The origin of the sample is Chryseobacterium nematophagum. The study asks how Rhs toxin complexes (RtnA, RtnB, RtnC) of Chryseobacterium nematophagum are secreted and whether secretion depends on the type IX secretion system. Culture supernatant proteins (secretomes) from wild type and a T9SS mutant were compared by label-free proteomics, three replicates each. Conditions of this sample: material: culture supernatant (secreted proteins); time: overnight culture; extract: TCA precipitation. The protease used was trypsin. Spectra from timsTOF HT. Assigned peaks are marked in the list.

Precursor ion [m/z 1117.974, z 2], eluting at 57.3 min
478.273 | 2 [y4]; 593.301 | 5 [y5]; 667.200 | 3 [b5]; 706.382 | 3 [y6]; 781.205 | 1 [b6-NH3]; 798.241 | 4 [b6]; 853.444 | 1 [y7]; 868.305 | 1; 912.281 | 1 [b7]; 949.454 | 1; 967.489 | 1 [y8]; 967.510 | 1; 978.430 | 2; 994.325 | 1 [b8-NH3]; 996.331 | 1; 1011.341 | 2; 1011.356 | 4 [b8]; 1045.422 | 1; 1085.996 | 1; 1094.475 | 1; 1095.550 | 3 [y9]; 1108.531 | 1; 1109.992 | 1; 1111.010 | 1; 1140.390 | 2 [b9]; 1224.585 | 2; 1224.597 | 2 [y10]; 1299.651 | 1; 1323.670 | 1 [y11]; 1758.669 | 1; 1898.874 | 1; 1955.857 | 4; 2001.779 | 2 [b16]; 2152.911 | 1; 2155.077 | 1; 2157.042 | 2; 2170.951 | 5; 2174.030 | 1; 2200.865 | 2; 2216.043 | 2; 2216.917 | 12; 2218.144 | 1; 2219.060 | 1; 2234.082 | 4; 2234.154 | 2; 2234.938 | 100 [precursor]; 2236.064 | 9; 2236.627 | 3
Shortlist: {"M(ox)MC(cam)NNMNVEQNFLDMISK": 0.55, "MM(ox)C(cam)NNMNVEQNFLDMISK": 0.40}